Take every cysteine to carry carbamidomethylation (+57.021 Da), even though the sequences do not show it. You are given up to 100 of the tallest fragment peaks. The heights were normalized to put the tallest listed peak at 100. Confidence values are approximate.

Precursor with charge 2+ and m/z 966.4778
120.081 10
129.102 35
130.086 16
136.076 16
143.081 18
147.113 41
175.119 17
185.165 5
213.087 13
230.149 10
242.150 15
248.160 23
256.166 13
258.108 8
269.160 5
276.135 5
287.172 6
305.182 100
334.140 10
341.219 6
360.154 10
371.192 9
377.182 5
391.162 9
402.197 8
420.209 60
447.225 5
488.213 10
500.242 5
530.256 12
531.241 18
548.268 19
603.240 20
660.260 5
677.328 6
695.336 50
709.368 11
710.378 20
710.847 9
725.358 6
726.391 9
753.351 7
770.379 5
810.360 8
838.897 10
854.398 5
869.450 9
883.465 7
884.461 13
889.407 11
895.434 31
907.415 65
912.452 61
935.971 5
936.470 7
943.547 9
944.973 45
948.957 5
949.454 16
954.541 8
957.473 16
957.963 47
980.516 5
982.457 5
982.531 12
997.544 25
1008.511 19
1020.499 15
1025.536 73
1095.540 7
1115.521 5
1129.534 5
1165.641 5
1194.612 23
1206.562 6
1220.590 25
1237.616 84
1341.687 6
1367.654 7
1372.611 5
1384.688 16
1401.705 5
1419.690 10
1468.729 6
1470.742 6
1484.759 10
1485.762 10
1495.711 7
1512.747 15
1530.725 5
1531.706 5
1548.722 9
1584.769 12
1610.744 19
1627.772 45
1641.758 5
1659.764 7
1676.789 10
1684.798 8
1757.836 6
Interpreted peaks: 147.11 y1 +K, 248.16 y2 +T, 305.18 y3 +G, 420.21 y4 +D, 548.27 y5 +Q, 695.34 y6 +F, 810.36 y7 +D, 907.42 y8 +P, 1020.50 y9 +L, 1206.56 y11 +GE, 1419.69 y13 +GR, 1548.72 y14 +E, 1676.79 y15 +Q, 838.90 y15^2, 895.43 y16^2 +I, 143.08 b1 +(carb)-V, 256.17 b2 +I, 726.39 b6, 912.45 b8 +GE, 1025.54 b9 +L, 1237.62 b11 +PD, 1384.69 b12 +F, 1512.75 b13 +Q, 1627.77 b14 +D, 1684.80 b15 +G, 129.10 y1-H2O, 130.09 y1-NH3, 230.15 y2-H2O, 287.17 y3-H2O, 402.20 y4-H2O, 530.26 y5-H2O, 531.24 y5-NH3, 677.33 y6-H2O, 889.41 y8-H2O, 1530.73 y14-H2O, 1531.71 y14-NH3, 1659.76 y15-NH3, 709.37 b6-NH3, 1008.51 b9-NH3, 1220.59 b11-NH3, 1367.65 b12-NH3, 1495.71 b13-NH3, 1610.74 b14-NH3, 884.46 a8, 997.54 a9, 957.47 prec-H2O^2, 957.96 prec-NH3^2, 213.09 int. PD, 242.15 int. IQ, 258.11 int. QE, 276.14 int. FQ, 360.15 int. PDF, 371.19 int. IQE, 391.16 int. DFQ, 488.21 int. PDFQ, 603.24 int. PDFQD, 660.26 int. PDFQDG, 120.08 imm(F)
Possible peptides:
  (carb)-VIQEGRGELPDFQDGTK | near certain
Mods: carbamylation on the N-terminus
Formula: C82H130N24O30
Calculated mass: 1930.9385 Da
Mass error: +1.3 ppm
Explained intensity: 77%
Cleavages seen: 14 of 16
Species: Homo sapiens
Observed mass: 1930.941 Da
Order not fixed by the main ion series: G5-R6, G7-E8

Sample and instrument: The sample originates from Homo sapiens. Protease: trypsin. Which fragmentation method? HCD.